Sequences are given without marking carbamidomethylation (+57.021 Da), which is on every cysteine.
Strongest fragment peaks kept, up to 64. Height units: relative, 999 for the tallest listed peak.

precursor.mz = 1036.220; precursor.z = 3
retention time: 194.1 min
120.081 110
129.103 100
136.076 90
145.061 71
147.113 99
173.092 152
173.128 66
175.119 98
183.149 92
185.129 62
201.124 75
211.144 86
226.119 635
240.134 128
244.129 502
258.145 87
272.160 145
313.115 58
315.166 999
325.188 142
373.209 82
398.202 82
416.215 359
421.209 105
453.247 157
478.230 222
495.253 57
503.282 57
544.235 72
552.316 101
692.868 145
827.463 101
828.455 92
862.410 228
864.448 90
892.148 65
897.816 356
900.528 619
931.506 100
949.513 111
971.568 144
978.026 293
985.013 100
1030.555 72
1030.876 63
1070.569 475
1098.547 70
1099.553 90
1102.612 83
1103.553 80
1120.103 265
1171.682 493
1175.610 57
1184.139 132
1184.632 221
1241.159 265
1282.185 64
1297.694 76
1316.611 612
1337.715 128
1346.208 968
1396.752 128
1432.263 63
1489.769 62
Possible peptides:
- (+43.01)-TVATPLNQVANPNSAIFGGARPREEVVQK - 0.90
Mods: carbamylation on the N-terminus; Elemental formula: C134H220N42O43; Bonds covered: 11 of 28; Protein: Eukaryotic translation initiation factor 4H (EIF4H, Q15056); Taxon: Homo sapiens; Order not fixed by the main ion series: A10-N11, P12-Q28
Identified fragments:
b3: 315.17
b2-H2O: 226.12
b2: 244.13
y20++: 1070.57
b4: 416.22
y18++: 978.03
y21++: 1120.10
y23++: 1241.16
y22++ isotope: 1184.63
internal-PLNQ: 453.25
internal-AT: 173.09
internal-VAT: 272.16
internal-PLN: 325.19
y22++: 1184.14
y25-NH3++: 1337.72
y26++: 1396.75
b9-H2O: 949.51
imm(F): 120.08
internal-PLNQV: 552.32
y1-H2O: 129.10
y1: 147.11
internal-PL-CO: 183.15
y2-NH3: 258.15
internal-PL: 211.14
b4-H2O: 398.20
y24++: 1297.69
b1: 145.06
y27++: 1432.26
internal-AI: 185.13
y22-NH3++: 1175.61
b5-H2O: 495.25

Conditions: Species sampled: Homo sapiens. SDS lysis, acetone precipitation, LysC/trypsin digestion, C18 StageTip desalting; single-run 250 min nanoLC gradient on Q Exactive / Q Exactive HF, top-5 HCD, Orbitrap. Peptides were produced with trypsin as the protease. Fragmentation | HCD.